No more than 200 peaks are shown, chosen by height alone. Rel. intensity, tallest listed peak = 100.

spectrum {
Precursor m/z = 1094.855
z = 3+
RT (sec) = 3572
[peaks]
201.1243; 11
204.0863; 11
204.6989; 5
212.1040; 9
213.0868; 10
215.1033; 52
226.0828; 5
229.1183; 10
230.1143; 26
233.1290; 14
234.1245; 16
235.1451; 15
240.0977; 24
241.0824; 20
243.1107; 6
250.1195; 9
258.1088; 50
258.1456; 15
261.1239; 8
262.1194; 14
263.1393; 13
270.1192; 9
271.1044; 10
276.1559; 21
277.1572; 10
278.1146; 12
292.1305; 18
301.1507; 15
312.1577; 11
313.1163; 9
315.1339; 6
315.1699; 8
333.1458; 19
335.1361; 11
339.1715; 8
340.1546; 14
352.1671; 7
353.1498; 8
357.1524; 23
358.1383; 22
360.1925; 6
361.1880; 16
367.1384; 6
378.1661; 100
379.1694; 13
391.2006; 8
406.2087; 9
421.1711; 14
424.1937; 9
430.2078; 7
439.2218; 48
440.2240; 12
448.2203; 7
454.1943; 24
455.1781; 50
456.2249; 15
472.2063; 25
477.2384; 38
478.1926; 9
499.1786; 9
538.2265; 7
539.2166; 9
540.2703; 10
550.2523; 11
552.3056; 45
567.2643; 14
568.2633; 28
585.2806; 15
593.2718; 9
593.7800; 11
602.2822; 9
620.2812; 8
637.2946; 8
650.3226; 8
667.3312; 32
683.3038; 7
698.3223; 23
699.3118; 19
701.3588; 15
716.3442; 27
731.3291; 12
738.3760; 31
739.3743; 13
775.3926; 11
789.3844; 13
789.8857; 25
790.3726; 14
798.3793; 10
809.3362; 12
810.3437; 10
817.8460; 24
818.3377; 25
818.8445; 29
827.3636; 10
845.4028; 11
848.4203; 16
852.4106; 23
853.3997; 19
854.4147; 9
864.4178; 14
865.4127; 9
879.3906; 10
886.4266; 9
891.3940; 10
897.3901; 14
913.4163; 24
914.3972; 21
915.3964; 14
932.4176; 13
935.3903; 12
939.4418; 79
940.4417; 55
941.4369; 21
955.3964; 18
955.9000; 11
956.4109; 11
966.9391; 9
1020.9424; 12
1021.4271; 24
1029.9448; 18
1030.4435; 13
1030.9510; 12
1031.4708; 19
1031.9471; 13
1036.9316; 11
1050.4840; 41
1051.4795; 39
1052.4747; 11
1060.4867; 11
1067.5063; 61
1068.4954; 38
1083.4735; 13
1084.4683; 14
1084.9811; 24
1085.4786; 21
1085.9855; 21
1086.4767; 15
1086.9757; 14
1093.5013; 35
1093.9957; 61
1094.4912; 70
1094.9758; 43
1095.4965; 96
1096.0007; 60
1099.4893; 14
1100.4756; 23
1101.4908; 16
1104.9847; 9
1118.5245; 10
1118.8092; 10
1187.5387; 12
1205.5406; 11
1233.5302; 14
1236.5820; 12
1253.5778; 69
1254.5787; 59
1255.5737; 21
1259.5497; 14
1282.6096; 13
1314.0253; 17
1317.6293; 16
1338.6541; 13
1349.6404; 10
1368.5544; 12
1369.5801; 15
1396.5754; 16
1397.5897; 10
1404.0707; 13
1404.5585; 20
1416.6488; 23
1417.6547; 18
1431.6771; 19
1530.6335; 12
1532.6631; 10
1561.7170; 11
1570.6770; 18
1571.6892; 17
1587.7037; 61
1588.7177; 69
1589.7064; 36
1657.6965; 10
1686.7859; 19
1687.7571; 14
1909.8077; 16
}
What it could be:
* QEVDLYNSK[Carboxymethyl]SINFVGNYWQSNADLYEK 0.40
Precursor neutral mass: 3281.543 Da
Fragment matches:
- y8, 939.4418
- y13 13C, 1588.7177
- y10, 1253.5778
- y9, 1067.5063
- y13, 1587.7037
- y10 13C, 1254.5787
- y8 13C, 940.4417
- internal VD, 215.1033
- b4-NH3, 455.1781
- b2, 258.1088
- y3, 439.2218
- y4, 552.3056
- y9-NH3, 1050.4840
- y9-NH3 13C, 1051.4795
- y5, 667.3312
- y6, 738.3760
- b9++, 568.2633
- b12-H2O++, 716.3442
- a2, 230.1143
- b4, 472.2063
- b13-H2O++, 789.8857
- b2-H2O, 240.0977
- b4-H2O, 454.1943
- y7, 852.4106
- y11, 1416.6488
- y8 13C2, 941.4369
- y2, 276.1559
- y10 13C2, 1255.5737
- b2-NH3, 241.0824
- b12-H2O, 1431.6771
- y14, 1686.7859
- y11 13C, 1417.6547
- y13-NH3, 1570.6770
- y13-NH3 13C, 1571.6892
- internal NF-CO, 234.1245
- b11-H2O, 1317.6293
- internal NFV, 361.1880
- b14++, 848.4203
- b5, 585.2806
- y2-H2O, 258.1456
- b13-NH3++, 790.3726
- b3-NH3, 340.1546
- internal NF, 262.1194
- y6 13C, 739.3743
- b8-NH3, 932.4176
- internal YN, 278.1146
- y3 13C, 440.2240
- b6-NH3, 731.3291
- y9-NH3 13C2, 1052.4747
- b10-NH3, 1205.5406
- internal SI, 201.1243
- internal GNY, 335.1361
- internal EV, 229.1183
- y22++, 1349.6404
- internal LY, 277.1572
- b9-NH3, 1118.5245
- internal YN-CO, 250.1195
- b3-H2O, 339.1715
- internal LYN, 391.2006

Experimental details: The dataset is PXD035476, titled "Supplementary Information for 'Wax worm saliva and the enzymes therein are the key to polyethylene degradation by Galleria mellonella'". The origin of the sample is Galleria mellonella. The sample: material: saliva; time: larva; medium: beeswax. Digestion of the proteins employed trypsin. Data were collected on Q Exactive HF.